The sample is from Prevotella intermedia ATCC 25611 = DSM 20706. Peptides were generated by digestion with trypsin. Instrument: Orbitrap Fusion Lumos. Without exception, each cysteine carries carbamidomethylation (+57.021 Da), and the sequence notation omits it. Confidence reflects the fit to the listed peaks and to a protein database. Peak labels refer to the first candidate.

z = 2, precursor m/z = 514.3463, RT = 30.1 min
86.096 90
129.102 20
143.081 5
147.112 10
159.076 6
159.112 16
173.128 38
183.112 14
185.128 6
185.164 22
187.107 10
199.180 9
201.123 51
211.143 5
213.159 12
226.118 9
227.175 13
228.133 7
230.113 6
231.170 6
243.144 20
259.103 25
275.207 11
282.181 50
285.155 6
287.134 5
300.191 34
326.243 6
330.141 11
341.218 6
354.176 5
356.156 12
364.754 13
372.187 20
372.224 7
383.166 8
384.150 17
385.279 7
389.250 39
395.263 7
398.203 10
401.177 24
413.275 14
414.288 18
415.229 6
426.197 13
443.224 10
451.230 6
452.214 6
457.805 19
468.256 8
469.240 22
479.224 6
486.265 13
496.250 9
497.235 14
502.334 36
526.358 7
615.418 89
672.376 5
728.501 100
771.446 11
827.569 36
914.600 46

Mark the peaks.
y1 +K	147.11
y2 +K	275.21
y3 +N	389.25
y4 +I	502.33
y5 +L	615.42
y6 +I	728.50
y6^2	364.75
y7 +V	827.57
y7^2	414.29
y8 +S	914.60
y8^2	457.81
b2 +LS	201.12
b3 +V	300.19
b4 +I	413.28
b5 +L	526.36
y1-H2O	129.10
y3-NH3	372.22
b2-H2O	183.11
b3-H2O	282.18
b4-H2O	395.26
a2	173.13
a4	385.28
internal SV-CO	159.11
internal VI-CO	185.16
internal SV	187.11
internal IL-CO	199.18
internal VI	213.16
internal IL	227.18
internal IN	228.13
internal NK	243.14
internal VIL	326.24
internal LIN	341.22
L/I immonium	86.10

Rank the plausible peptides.
LSVILINKK
Assignment confidence: very high
Lower-ranked matches: n/a

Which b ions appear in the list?
b2, b3, b4 and b5.

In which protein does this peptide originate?
T9SS C-terminal target domain-containing protein (CUB97_06190, A0A2M8M9F7), residues 133 to 141; the same sequence is also encoded elsewhere (other genes: 13).